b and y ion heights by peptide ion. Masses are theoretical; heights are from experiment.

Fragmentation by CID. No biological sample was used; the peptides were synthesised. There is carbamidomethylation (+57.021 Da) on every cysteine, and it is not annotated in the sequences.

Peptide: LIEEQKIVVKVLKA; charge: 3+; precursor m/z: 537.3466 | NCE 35
218.150	3	y(2)+
227.175	11	b(2)+
329.237	2	y(6)++
331.234	3	y(3)+
356.218	2	b(3)+
371.211	2	b(6)++
378.771	3	y(7)++
427.753	2	b(7)++
430.302	6	y(4)+
435.313	4	y(8)++
477.287	4	b(8)++
485.261	4	b(4)+
499.360	2	y(9)++
526.821	4	b(9)++
558.397	8	y(5)+
563.390	6	y(10)++
590.869	1	b(10)++
613.319	4	b(5)+
627.911	10	y(11)++
640.403	7	b(11)++
657.466	13	y(6)+
692.432	100	y(12)++
696.945	6	b(12)++
741.414	5	b(6)+
748.974	12	y(13)++
756.534	9	y(7)+
760.992	13	b(13)++
854.498	8	b(7)+
869.618	3	y(8)+
953.567	3	b(8)+
1052.635	2	b(9)+

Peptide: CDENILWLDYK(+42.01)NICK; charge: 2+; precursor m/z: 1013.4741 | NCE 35
307.143	5	y(2)+
405.107	2	b(3)+
519.150	4	b(4)+
534.270	14	y(4)+
548.279	2	y(8)++
632.234	24	b(5)+
704.376	25	y(5)+
745.319	27	b(6)+
754.403	6	y(11)++
811.424	3	y(12)++
860.406	3	b(13)++
867.439	38	y(6)+
875.945	2	y(13)++
931.398	33	b(7)+
940.421	3	b(14)++
982.466	85	y(7)+
1044.482	17	b(8)+
1095.550	89	y(8)+
1159.509	16	b(9)+
1281.630	100	y(9)+
1322.572	7	b(10)+
1394.714	70	y(10)+
1492.678	8	b(11)+
1507.798	7	y(11)+
1606.721	5	b(12)+
1621.841	6	y(12)+
1719.805	18	b(13)+

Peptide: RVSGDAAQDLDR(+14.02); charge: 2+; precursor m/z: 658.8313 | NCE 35
189.135	12	y(1)+
256.177	2	b(2)+
293.651	2	b(6)++
304.162	2	y(2)+
329.169	1	b(7)++
343.209	2	b(3)+
400.230	4	b(4)+
401.706	3	y(7)++
417.246	62	y(3)+
450.712	1	b(9)++
459.220	1	y(8)++
507.254	2	b(10)++
515.257	97	b(5)+
532.273	4	y(4)+
564.768	1	b(11)++
580.781	2	y(11)++
586.294	9	b(6)+
731.368	3	y(6)+
785.390	14	b(8)+
802.405	100	y(7)+
900.417	90	b(9)+
917.432	3	y(8)+
974.454	3	y(9)+
1013.501	8	b(10)+
1061.486	7	y(10)+
1128.528	79	b(11)+
1160.554	6	y(11)+

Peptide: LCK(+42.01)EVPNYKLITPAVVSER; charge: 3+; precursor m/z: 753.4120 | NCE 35
274.122	5	b(2)+
330.687	1	y(6)++
379.214	9	y(7)++
391.194	3	y(3)+
429.738	5	y(8)++
444.228	8	b(3)+
486.280	2	y(9)++
490.262	6	y(4)+
523.752	2	b(8)++
542.822	1	y(10)++
573.270	9	b(4)+
587.800	5	b(9)++
589.330	10	y(5)+
606.869	6	y(11)++
644.342	39	b(10)++
660.367	7	y(6)+
672.339	37	b(5)+
688.401	5	y(12)++
700.884	26	b(11)++
745.422	2	y(13)++
757.420	5	y(7)+
769.391	1	b(6)+
793.949	86	y(14)++
835.453	2	b(14)++
843.483	25	y(15)++
858.468	73	y(8)+
883.434	3	b(7)+
884.987	2	b(15)++
908.004	29	y(16)++
934.521	3	b(16)++
971.552	26	y(9)+
978.037	1	b(17)++
993.057	100	y(17)++
1042.558	2	b(18)++
1046.498	10	b(8)+
1073.072	2	y(18)++
1084.636	14	y(10)+
1174.593	4	b(9)+
1212.731	2	y(11)+
1287.677	4	b(10)+
1400.761	4	b(11)+
1501.808	6	b(12)+

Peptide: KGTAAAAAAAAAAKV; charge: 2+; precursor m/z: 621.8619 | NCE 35
246.181	13	y(2)+
286.164	1	b(7)++
317.218	7	y(3)+
357.201	3	b(9)++
358.208	5	b(4)+
372.224	1	y(9)++
388.255	5	y(4)+
392.719	21	b(10)++
407.743	1	y(10)++
428.238	34	b(11)++
429.246	6	b(5)+
443.261	2	y(11)++
459.293	7	y(5)+
463.756	18	b(12)++
478.780	1	y(12)++
499.275	6	b(13)++
500.283	8	b(6)+
529.304	3	y(13)++
530.330	6	y(6)+
557.814	4	y(14)++
563.322	10	b(14)++
571.320	11	b(7)+
601.367	9	y(7)+
642.357	10	b(8)+
672.404	8	y(8)+
713.394	13	b(9)+
743.441	11	y(9)+
784.431	14	b(10)+
814.478	13	y(10)+
855.468	20	b(11)+
885.515	11	y(11)+
926.505	32	b(12)+
956.552	4	y(12)+
997.543	100	b(13)+
1057.600	4	y(13)+
1114.621	17	y(14)+

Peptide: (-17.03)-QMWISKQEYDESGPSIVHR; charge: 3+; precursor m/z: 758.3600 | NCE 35
243.080	5	b(2)+
262.669	1	y(4)++
312.178	23	y(2)+
354.711	22	y(6)++
383.222	31	y(7)++
411.246	42	y(3)+
426.738	41	y(8)++
429.159	55	b(3)+
443.218	5	b(7)++
491.259	19	y(9)++
507.739	1	b(8)++
524.330	20	y(4)+
542.243	24	b(4)+
548.773	19	y(10)++
589.271	3	b(9)++
611.362	34	y(5)+
629.275	26	b(5)+
630.304	31	y(11)++
646.784	22	b(10)++
708.415	85	y(6)+
711.306	14	b(11)++
765.437	38	y(7)+
783.332	8	b(13)++
822.902	27	y(14)++
831.859	99	b(14)++
852.469	51	y(8)+
866.418	100	y(15)++
875.375	5	b(15)++
885.429	19	b(7)+
922.961	11	y(16)++
931.917	7	b(16)++
981.511	30	y(9)+
1014.471	35	b(8)+
1016.000	18	y(17)++
1049.981	15	b(18)++
1081.520	8	y(18)++
1096.538	8	y(10)+
1177.535	14	b(9)+
1292.562	19	b(10)+
1388.644	4	y(12)+
1421.604	7	b(11)+
1508.636	1	b(12)+
1565.658	7	b(13)+

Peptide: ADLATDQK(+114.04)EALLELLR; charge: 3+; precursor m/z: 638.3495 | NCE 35
187.071	2	b(2)+
201.147	4	y(3)++
288.203	27	y(2)+
300.155	15	b(3)+
322.211	7	y(5)++
371.193	14	b(4)+
378.753	9	y(6)++
401.287	38	y(3)+
414.271	4	y(7)++
472.240	14	b(5)+
478.792	3	y(8)++
479.235	6	b(8)++
530.330	100	y(4)+
543.757	14	b(9)++
579.275	35	b(10)++
587.267	11	b(6)+
599.861	43	y(9)++
643.414	53	y(5)+
663.891	7	y(10)++
692.359	63	b(12)++
715.326	12	b(7)+
721.404	15	y(11)++
756.498	58	y(6)+
771.928	59	y(12)++
807.446	27	y(13)++
813.423	60	b(14)++
827.535	44	y(7)+
863.989	23	y(14)++
869.965	18	b(15)++
921.502	5	y(15)++
956.578	9	y(8)+
957.464	8	b(8)+
1086.506	4	b(9)+
1157.543	5	b(10)+
1270.627	4	b(11)+

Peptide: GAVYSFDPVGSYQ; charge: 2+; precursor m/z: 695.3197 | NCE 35
228.134	11	b(3)+
310.140	8	y(2)+
391.198	28	b(4)+
397.172	1	y(3)+
454.193	19	y(4)+
478.230	4	b(5)+
553.262	1	y(5)+
625.298	62	b(6)+
650.314	46	y(6)+
740.325	33	b(7)+
765.341	94	y(7)+
912.410	10	y(8)+
936.446	28	b(9)+
993.468	2	b(10)+
999.442	100	y(9)+
1080.500	9	b(11)+
1162.505	33	y(10)+
1243.563	11	b(12)+

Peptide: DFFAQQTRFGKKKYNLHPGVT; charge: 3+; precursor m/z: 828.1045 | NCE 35
373.208	11	y(4)+
410.171	1	b(3)+
578.827	1	y(10)++
727.881	5	b(12)++
737.325	3	b(6)+
791.928	7	b(13)++
873.494	3	y(15)++
900.457	4	y(8)+
930.481	2	b(15)++
937.523	2	y(16)++
987.023	7	b(16)++
994.474	2	b(8)+
1001.553	3	y(17)++
1028.552	5	y(9)+
1037.071	6	y(18)++
1055.553	100	b(17)++
1110.605	3	y(19)++
1156.647	2	y(10)+
1326.659	2	b(11)+

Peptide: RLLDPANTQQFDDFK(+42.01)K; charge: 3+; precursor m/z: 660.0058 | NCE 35
298.182	1	b(5)++
317.218	5	y(2)+
333.700	2	b(6)++
383.277	3	b(3)+
390.722	1	b(7)++
421.208	2	y(6)++
441.246	16	b(8)++
464.287	5	y(3)+
485.237	5	y(7)++
498.303	18	b(4)+
505.275	17	b(9)++
549.267	5	y(8)++
569.304	22	b(10)++
579.314	9	y(4)+
595.356	2	b(5)+
599.791	7	y(9)++
642.838	24	b(11)++
666.393	10	b(6)+
692.331	1	y(11)++
694.341	18	y(5)+
700.352	5	b(12)++
740.857	5	y(12)++
757.865	4	b(13)++
780.436	17	b(7)+
798.370	3	y(13)++
831.400	12	b(14)++
841.409	33	y(6)+
881.484	5	b(8)+
916.452	100	b(15)++
969.468	23	y(7)+
1009.543	5	b(9)+
1097.526	5	y(8)+
1137.601	1	b(10)+
1198.574	1	y(9)+